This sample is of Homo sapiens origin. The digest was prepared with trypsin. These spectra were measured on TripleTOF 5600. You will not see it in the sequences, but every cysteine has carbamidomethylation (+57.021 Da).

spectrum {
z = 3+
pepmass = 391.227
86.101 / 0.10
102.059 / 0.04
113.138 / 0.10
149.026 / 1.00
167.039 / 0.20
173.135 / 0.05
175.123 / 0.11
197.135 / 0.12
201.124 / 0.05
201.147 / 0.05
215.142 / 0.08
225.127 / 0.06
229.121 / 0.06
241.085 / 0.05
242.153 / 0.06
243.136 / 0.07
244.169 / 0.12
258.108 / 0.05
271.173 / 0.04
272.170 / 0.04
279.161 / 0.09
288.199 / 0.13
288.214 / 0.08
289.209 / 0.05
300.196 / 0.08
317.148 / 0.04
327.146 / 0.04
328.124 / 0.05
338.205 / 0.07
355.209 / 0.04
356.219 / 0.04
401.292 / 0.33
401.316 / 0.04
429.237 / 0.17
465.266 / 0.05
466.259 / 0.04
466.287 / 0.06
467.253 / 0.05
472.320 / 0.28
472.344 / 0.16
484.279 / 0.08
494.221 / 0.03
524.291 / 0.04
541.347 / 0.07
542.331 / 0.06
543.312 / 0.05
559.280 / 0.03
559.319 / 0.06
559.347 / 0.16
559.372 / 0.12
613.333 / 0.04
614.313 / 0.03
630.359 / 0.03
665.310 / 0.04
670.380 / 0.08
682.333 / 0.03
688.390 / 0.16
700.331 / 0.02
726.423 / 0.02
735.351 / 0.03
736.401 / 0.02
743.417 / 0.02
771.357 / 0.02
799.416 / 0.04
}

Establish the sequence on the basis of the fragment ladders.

The precursor at m/z 391.227 with charge 3+ has a neutral mass of 1170.659 Da.

In the y series, reading runs from the C-terminus and begins at water plus a proton (19.018):
y2 288.199: +269.181 = possibly L/I + R
y3 401.292: +113.093 = L/I
y4 472.320: +71.028 = A
y5 559.347: +87.027 = S
y6 688.390: +129.043 = E
Beyond the last y ion, up to the whole peptide (MH+): 483.28 = unidentified residues

From a start of one proton (1.007), the b ions read from the N-terminal end:
b2 243.136: +242.129 = possibly E + L/I, or K + N
b3 356.219: +113.083 = L/I
b4 484.279: +128.060 = Q

The steps fix (242.129 Da)LQESAL(269.181 Da), where a mass stands for residues that they leave open. L = Leu or Ile.

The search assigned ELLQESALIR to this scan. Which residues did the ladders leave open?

242.129 Da is EL, whose residues add up to 242.127.
269.181 Da is IR, whose residues add up to 269.185.
Total: 1170.661 Da calculated, 1170.659 Da from the precursor.

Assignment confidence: almost certain
Peaks accounted for:
401.292 → y3
472.320 → y4
559.347 → y5
688.390 → y6
288.199 → y2
484.279 → b4
215.142 → a2
670.380 → y6-18
243.136 → b2
338.205 → b3-18
541.347 → y5-18
225.127 → b2-18
542.331 → y5-17
201.147 → y3^2
465.266 → y8^2
467.253 → b4-17
799.416 → y7-17
271.173 → y2-17
356.219 → b3
466.259 → b4-18
682.333 → b6-18